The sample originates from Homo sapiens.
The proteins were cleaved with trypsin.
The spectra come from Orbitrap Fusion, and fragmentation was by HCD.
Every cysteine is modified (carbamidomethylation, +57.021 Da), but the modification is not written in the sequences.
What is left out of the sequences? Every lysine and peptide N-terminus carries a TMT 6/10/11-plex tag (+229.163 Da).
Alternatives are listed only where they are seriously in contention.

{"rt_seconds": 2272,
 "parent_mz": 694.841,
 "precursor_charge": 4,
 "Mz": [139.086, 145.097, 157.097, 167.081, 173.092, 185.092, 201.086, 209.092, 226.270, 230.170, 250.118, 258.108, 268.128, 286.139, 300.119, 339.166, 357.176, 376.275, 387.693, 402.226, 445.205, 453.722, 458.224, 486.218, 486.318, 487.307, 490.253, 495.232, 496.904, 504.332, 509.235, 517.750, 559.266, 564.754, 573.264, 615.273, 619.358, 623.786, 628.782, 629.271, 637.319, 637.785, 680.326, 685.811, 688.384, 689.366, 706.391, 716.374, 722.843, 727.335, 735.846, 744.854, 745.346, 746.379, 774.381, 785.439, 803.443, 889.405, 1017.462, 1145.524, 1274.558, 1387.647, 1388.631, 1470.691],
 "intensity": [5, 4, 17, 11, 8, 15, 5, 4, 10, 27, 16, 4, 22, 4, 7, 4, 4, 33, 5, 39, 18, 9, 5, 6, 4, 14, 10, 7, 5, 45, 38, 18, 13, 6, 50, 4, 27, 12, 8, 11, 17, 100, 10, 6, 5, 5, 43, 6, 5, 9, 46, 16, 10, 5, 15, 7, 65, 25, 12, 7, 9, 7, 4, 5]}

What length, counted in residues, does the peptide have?
Its length is 20 residues.

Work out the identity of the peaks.
TA-CO internal 145.097; PS-CO internal 157.097; PS-H2O internal 167.081; TA internal 173.092; PS internal 185.092; AE internal 201.086; whole tag 230.170; QE internal 258.108; TPS-H2O internal 268.128; TPS internal 286.139; PSD internal 300.119; PSTA internal 357.176; y1 376.275; b4²⁺ 387.693; y5²⁺ 402.226; b5²⁺ 445.205; PSTAE internal 486.218; y2-NH3 487.307; b2 490.253; y2 504.332; b6²⁺ 509.235; b7-NH3²⁺ 564.754; b7²⁺ 573.264; y3 619.358; b8-H2O²⁺ 628.782; b8-NH3²⁺ 629.271; b3 637.319; b8²⁺ 637.785; b9-NH3²⁺ 685.811; y4-H2O 688.384; y4-NH3 689.366; y4 706.391; b10-H2O²⁺ 735.846; b10²⁺ 744.854; a4 746.379; b4 774.381; y5-H2O 785.439; y5 803.443; b5 889.405; b6 1017.462; b7 1145.524; b8 1274.558; b9 1387.647; b10-H2O 1470.691

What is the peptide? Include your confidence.
MEFHDQQELTPSTAEPSDQK 99%

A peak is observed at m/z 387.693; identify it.
mz=387.693; ion=b4²⁺; description=the first 4 residues (MEFH), charge 2+

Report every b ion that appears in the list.
b2, b3, b4, b5, b6, b7, b8, b9 and b10.

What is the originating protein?
Microtubule-associated protein 2 (MAP2, P11137), residues 159 to 178.